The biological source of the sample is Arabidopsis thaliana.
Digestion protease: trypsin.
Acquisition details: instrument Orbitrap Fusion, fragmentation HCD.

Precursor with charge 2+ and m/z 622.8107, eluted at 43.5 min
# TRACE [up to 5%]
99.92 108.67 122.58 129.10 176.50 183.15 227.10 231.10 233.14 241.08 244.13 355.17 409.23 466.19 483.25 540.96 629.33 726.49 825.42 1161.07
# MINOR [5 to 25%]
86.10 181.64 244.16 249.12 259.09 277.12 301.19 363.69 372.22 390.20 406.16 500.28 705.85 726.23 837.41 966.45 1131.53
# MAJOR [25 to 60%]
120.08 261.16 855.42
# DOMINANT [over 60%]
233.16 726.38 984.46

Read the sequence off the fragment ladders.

The 2+ precursor ion, m/z 622.8107, has neutral mass 1243.607 Da.

y series from the C-terminal end, starting value H2O + H+ (19.018):
y2 244.16: +225.14 = maybe K + P; order not shown
y3 301.19: +57.03 = G
y4 372.22: +71.03 = A
y5 500.28: +128.06 = Q
y6 629.33: +129.05 = E
y7 726.38: +97.05 = P
y8 855.42: +129.04 = E
y9 984.46: +129.04 = E
y10 1131.53: +147.07 = F
Remaining mass between the last y ion and MH+: 113.08 = L/I

b series | from N-terminus | start H+ (1.007):
b2 261.16: +260.15 = maybe F + L/I; order not shown
b3 390.20: +129.04 = E

That gives LFEEPEQAG{225.14}; these steps do not settle the rest. L is written for L/I.

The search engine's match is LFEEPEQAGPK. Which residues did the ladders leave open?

PK accounts for the 225.14 gap (calc. 225.148).
The whole peptide comes to 1243.608 Da, against 1243.607 measured.

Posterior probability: 0.99
Labelled peaks: 86.10 is immonium L/I, 120.08 is immonium F, 129.10 is y1-H2O+, 227.10 is int(EP), 231.10 is int(EE-CO), 233.16 is a2+, 241.08 is int(EE-H2O), 244.16 is y2+, 249.12 is int(FE-CO), 259.09 is int(EE), 261.16 is b2+, 277.12 is int(FE), 301.19 is y3+, 363.69 is y7++, 372.22 is y4+, 390.20 is b3+, 406.16 is int(FEE), 500.28 is y5+, 629.33 is y6+, 726.38 is y7+, 837.41 is y8-H2O+, 855.42 is y8+, 966.45 is y9-H2O+, 984.46 is y9+, 1131.53 is y10+